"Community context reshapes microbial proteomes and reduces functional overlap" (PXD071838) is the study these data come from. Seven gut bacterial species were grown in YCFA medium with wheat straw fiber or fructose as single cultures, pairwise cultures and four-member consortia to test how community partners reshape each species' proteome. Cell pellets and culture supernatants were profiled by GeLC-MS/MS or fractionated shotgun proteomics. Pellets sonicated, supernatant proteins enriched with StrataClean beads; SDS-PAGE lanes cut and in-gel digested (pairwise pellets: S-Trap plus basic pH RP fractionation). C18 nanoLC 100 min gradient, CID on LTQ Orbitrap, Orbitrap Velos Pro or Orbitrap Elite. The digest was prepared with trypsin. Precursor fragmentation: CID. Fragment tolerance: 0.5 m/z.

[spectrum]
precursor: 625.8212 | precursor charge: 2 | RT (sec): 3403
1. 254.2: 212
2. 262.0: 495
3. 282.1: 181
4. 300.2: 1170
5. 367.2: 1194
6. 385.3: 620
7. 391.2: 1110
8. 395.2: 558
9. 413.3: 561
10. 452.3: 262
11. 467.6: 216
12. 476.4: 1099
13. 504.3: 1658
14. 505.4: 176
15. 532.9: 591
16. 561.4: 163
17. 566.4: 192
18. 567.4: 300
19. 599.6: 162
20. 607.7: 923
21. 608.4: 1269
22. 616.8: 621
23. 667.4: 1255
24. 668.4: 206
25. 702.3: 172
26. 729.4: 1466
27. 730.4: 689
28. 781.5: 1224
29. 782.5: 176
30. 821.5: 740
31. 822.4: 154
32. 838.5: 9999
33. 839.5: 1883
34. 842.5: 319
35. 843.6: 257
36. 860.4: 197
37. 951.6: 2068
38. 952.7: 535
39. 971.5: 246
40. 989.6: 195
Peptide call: EGLIGNYLESR (99%)
Mods: none; Precursor error: -1.9 ppm; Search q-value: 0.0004; Source protein: Type VII secretion protein EssC, C-terminal domain-containing protein (SAMN02745229_00377, A0A1M5SRS4); Taxon: Butyrivibrio fibrisolvens; Measured neutral mass: 1249.628 Da
Labelled peaks:
mz,ion
391.2,y3
504.3,y4
667.4,y5
781.5,y6
838.5,y7
951.6,y8
476.4,y8^2
532.9,y9^2
300.2,b3
413.3,b4
989.6,b9
821.5,y7-NH3
395.2,b4-H2O
452.3,b5-H2O
567.4,b6-NH3
729.4,b7-H2O
842.5,b8-H2O
971.5,b9-H2O
385.3,a4
616.8,precursor-H2O^2
505.4,y4 M+1
668.4,y5 M+1
782.5,y6 M+1
822.4,y7-NH3 M+1
839.5,y7 M+1
952.7,y8 M+1